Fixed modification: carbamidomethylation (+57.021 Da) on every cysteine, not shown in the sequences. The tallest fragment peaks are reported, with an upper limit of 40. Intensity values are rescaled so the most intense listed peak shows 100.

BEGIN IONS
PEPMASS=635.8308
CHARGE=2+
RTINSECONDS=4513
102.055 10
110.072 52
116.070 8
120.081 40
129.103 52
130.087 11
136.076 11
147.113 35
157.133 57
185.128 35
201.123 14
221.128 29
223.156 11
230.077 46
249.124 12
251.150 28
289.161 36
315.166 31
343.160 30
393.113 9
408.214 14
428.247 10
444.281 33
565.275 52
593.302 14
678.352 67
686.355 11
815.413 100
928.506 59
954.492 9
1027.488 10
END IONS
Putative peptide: GGDILHLFENR
Confidence in the match: confident
Molecular formula: C56H87N17O17 | Monoisotopic mass: 1269.6466 Da | Explained intensity: 63% | Bonds covered: 6 of 10 | Observed mass: 1269.647 Da | Stretches of unproven order: G1-D3, F8-E9, N10-R11
What each peak is: 102.055 immonium E, 110.072 immonium H, 120.081 immonium F, 223.156 int(LH-28), 230.077 b3, 251.150 int(LH), 289.161 y2, 315.166 a4, 343.160 b4, 408.214 y6(2+), 565.275 y4, 593.302 b6, 678.352 y5, 815.413 y6, 928.506 y7

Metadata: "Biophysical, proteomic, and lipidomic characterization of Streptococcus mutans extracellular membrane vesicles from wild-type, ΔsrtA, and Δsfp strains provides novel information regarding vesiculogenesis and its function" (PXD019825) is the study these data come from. Sample species: Streptococcus mutans serotype C. The peptides come from proteins digested with trypsin. Measurements were performed with Q Exactive HF as the instrument.